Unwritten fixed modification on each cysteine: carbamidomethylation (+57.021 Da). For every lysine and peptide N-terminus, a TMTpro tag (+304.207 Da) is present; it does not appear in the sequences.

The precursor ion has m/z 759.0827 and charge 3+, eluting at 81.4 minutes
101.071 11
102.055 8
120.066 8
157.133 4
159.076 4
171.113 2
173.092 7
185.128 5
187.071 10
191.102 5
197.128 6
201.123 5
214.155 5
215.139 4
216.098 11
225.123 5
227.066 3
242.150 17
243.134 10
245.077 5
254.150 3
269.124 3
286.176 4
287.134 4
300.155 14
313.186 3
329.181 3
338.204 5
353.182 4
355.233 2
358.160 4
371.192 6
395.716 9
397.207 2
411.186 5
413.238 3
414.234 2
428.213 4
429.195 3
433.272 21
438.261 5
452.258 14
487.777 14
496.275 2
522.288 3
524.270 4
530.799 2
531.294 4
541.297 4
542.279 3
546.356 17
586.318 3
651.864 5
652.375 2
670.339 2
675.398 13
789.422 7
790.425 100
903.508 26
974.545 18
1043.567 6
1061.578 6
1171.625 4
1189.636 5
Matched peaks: 101.07 -> Q immonium, 102.06 -> y1-H2O+, 120.07 -> y1+, 157.13 -> internal IA-CO, 159.08 -> internal AS, 171.11 -> internal LG, 173.09 -> y2-H2O+, 185.13 -> internal IA, 187.07 -> internal GE, 191.10 -> y2+, 214.16 -> internal QL-CO, 215.14 -> internal LE-CO, 216.10 -> internal SQ, 225.12 -> internal LE-H2O, 227.07 -> internal ED-H2O, 242.15 -> internal QL, 243.13 -> internal LE, 245.08 -> internal ED, 269.12 -> internal ASQ-H2O, 286.18 -> y3-H2O+, 287.13 -> internal ASQ, 300.16 -> internal DIA, 313.19 -> internal QLA, 329.18 -> internal SQL, 353.18 -> internal QLE-H2O, 355.23 -> internal IQL, 358.16 -> internal LED, 371.19 -> internal QLE, 413.24 -> internal LELG, 414.23 -> y4-H2O+, 428.21 -> internal GEIQ, 429.20 -> internal EDIA, 433.27 -> b1+, 546.36 -> b2+, 675.40 -> b3+, 790.43 -> b4+, 903.51 -> b5+, 974.55 -> b6+, 1043.57 -> b7-H2O+, 1061.58 -> b7+, 1171.63 -> b8-H2O+, 1189.64 -> b8+
Rank 1: QLEDIASQLELGEIQLAT 99%
Modifications: only the fixed ones
Molecular formula: C93[13C]7H168N22[15N]2O35
Error: -0.7 ppm
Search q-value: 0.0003
Protein match: ATP synthase subunit delta, chloroplastic (ATPD, Q9SSS9)
Measured neutral mass: 2274.226 Da
Order not fixed by the main ion series: L9-L16

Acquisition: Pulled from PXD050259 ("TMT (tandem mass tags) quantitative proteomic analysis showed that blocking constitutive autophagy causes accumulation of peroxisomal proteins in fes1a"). Sample from Arabidopsis thaliana. Experimental condition: material: seedlings; medium: MS solid medium. The peptides come from proteins digested with trypsin. The instrument in this experiment was Q Exactive HF; ions were fragmented by HCD.